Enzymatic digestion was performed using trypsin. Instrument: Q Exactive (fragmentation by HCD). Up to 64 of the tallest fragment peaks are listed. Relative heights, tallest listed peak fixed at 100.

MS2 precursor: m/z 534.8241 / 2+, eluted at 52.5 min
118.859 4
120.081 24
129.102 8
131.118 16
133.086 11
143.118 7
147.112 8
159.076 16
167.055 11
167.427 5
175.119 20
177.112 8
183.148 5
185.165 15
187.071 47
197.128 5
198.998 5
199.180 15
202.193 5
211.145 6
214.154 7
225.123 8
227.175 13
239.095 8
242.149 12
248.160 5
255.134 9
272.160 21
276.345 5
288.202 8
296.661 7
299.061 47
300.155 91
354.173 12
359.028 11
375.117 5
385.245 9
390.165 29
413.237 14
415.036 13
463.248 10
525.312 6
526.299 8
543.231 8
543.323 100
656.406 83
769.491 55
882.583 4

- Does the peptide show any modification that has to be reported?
  The answer is no.

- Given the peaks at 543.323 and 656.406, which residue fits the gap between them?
  The match is leucine or isoleucine (L/I): gap 113.083, residue mass 113.084.

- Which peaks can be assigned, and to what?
  - 175.119: y1 +R
- 543.323: y5
- 656.406: y6 +L
- 769.491: y7 +I
- 385.245: y7++
- 882.583: y8 +L
- 187.071: b2 +DA
- 300.155: b3 +L
- 413.237: b4 +I
- 525.312: y5-H2O
- 526.299: y5-NH3
- 159.076: a2
- 272.160: a3
- 183.148: internal LP-CO
- 199.180: internal LI-CO
- 211.145: internal LP
- 227.175: internal LI

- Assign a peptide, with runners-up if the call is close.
  1. DALILPTLGR: very high

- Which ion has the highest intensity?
  m/z 543.323: y5, the last 5 residues (PTLGR), charge 1+.

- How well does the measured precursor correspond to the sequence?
  Computed m/z 534.8242, giving -0.2 ppm error.

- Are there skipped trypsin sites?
  Missed cleavages: none.